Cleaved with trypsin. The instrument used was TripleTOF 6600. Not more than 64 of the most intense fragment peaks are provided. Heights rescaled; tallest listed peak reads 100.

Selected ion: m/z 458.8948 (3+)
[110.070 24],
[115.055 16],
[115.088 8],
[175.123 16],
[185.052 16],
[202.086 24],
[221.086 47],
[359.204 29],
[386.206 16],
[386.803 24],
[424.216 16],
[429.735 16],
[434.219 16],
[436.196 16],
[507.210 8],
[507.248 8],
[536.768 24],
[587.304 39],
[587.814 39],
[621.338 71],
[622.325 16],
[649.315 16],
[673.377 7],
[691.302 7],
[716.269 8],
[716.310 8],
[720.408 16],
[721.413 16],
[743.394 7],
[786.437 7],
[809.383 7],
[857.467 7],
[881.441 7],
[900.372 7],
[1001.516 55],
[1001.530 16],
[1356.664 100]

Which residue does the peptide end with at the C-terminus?
The residue is arginine (R).

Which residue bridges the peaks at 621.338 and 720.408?
The gap amounts to 99.070; the matching residue is valine (V) at residue mass 99.068.

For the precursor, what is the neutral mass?
1373.663 Da, the result of (m/z minus 1.00728) times 3.

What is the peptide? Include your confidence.
#1 SNTASGHVYVPSR 99%

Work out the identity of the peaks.
y3 +PSR at 359.204, y5 +YV at 621.338, y6 +V at 720.408, y7 +H at 857.467, y9 +SG at 1001.516, y11²⁺ +TA at 587.304, b2 +SN at 202.086, b9-NH3 at 900.372, imm(H) at 110.070